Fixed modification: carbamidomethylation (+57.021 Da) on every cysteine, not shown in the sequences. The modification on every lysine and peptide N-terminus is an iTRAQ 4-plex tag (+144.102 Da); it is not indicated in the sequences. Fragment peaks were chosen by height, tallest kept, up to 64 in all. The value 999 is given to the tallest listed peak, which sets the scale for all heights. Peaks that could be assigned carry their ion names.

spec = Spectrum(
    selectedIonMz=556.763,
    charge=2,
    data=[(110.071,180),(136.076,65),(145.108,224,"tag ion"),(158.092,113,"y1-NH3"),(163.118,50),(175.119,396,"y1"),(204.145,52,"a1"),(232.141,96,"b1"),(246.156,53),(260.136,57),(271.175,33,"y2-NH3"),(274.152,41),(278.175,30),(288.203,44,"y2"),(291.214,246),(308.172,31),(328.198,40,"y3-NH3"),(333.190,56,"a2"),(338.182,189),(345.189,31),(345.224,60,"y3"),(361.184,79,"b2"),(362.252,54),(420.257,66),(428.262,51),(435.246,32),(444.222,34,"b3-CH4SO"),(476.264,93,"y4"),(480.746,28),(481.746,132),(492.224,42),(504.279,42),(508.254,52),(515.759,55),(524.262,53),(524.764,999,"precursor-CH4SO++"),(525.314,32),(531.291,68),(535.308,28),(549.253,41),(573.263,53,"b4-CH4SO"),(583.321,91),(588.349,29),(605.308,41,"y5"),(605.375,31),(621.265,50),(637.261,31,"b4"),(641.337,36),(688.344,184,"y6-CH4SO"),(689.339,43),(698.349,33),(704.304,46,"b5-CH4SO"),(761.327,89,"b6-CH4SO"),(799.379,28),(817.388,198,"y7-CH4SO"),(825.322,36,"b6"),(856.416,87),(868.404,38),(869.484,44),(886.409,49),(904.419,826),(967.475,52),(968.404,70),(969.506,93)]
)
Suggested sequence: SEM[+15.9949]EMGLR (confidence 0.95)
Modifications: oxidation on M3; Formula: C41[13C]3H77N12[15N]O16S2; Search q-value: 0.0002; Protein: Hexokinase-1 (Hk1, P17710); Taxon: Mus musculus; Measured neutral mass: 1111.511 Da; Residues the ladder does not order: none

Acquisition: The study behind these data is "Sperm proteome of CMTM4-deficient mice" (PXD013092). The biological material was derived from Mus musculus. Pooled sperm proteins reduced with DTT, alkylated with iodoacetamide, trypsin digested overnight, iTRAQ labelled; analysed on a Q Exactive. The digesting enzyme was trypsin. The spectra were recorded on Q Exactive.